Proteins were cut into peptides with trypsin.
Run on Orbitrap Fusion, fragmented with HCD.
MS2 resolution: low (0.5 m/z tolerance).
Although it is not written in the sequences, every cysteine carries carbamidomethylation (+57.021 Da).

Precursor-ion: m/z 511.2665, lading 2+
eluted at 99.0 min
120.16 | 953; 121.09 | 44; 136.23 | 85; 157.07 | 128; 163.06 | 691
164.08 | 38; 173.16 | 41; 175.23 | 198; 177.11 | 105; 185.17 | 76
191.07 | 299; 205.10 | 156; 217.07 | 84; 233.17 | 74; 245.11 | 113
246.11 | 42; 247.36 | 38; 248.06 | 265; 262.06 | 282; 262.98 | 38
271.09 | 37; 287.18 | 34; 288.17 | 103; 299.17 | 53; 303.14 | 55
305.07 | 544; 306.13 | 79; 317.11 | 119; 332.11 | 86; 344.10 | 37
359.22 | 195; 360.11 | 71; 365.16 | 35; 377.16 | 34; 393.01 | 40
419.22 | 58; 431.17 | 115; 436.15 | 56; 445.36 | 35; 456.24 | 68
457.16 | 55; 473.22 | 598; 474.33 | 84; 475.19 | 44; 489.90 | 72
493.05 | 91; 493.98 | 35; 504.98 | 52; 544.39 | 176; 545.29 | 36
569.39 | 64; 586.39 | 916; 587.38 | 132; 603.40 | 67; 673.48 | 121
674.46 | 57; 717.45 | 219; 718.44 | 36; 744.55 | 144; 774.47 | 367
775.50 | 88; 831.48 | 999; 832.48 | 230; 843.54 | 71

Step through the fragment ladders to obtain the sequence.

Precursor at m/z 511.2665 and 2+, hence neutral mass 1020.518 Da.

Take water plus a proton (19.018) as the start and read the y series from the C-terminus:
y1 175.23: +156.21 = R
y2 288.17: +112.94 = L/I
y3 359.22: +71.05 = A
y4 473.22: +114.00 = N
y5 586.39: +113.17 = L/I
y6 717.45: +131.06 = M
y7 774.47: +57.02 = G
y8 831.48: +57.01 = G
The last y ion falls 190.05 short of MH+, which corresponds to an open gap

b series, N-terminal residue first, counted from a proton (1.007):
b ion 191.07: +190.06 = an open gap
b ion 248.06: +56.99 = G
b ion 305.07: +57.01 = G
b ion 436.15: +131.08 = M

Result: (190.06 Da)GGMLNALR, incomplete where a mass is shown. Each L may be isoleucine.

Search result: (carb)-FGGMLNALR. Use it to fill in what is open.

Gap 190.06 -> (carb)-F (190.074)
Its calculated mass is 1020.517 Da, and the precursor gives 1020.518.

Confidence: fairly high, 85%
Labelled peaks: 175.23 y_1 +R | 288.17 y_2 +L | 359.22 y_3 +A | 473.22 y_4 +N | 586.39 y_5 +L | 717.45 y_6 +M | 774.47 y_7 +G | 831.48 y_8 +G | 191.07 b_1 +(carb)-F | 248.06 b_2 +G | 305.07 b_3 +G | 436.15 b_4 +M | 157.07 y_1-H2O | 271.09 y_2-NH3 | 456.24 y_4-NH3 | 569.39 y_5-NH3 | 287.18 b_3-H2O | 163.06 a_1 | 120.16 imm F | 474.33 y_4 isotope | 587.38 y_5 isotope | 718.44 y_6 isotope | 775.50 y_7 isotope | 832.48 y_8 isotope